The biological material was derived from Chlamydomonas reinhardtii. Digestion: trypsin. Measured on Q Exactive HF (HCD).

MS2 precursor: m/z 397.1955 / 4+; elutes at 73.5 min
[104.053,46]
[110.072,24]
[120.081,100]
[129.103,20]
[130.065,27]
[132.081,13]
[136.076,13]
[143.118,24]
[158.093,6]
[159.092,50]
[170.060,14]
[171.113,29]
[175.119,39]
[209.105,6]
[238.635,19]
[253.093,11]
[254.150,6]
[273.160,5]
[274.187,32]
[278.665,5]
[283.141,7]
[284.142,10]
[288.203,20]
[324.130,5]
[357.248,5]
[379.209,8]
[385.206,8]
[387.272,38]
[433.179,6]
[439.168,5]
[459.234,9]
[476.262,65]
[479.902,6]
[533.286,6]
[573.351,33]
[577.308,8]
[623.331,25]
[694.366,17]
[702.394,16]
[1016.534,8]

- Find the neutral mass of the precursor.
  Subtract 1.00728 from the m/z and multiply the result by 4: 1584.753 Da.

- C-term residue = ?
  Arginine [R].

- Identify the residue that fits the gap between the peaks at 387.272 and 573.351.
  The step is 186.079; tryptophan (W) has residue mass 186.079 and matches it.

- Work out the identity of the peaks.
    175.12 y1 +R
  274.19 y2 +V
  387.27 y3 +L
  573.35 y4 +W
  702.39 y5 +E
  577.31 y9++
  385.21 y9+++
  158.09 y1-NH3
  278.67 y4-NH3++
  324.13 DHA internal
  104.05 imm. M
  110.07 imm. H
  159.09 imm. W

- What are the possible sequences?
  MWDHADKEWLVR - confident

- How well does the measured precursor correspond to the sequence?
  The deviation from the calculated m/z of 397.1950 is +1.4 ppm.

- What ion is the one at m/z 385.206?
  You are looking at y9+++ at m/z 385.206, which corresponds to the last 9 residues (HADKEWLVR), charge 3+.

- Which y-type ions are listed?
  y1, y2, y3, y4, y5 and y9.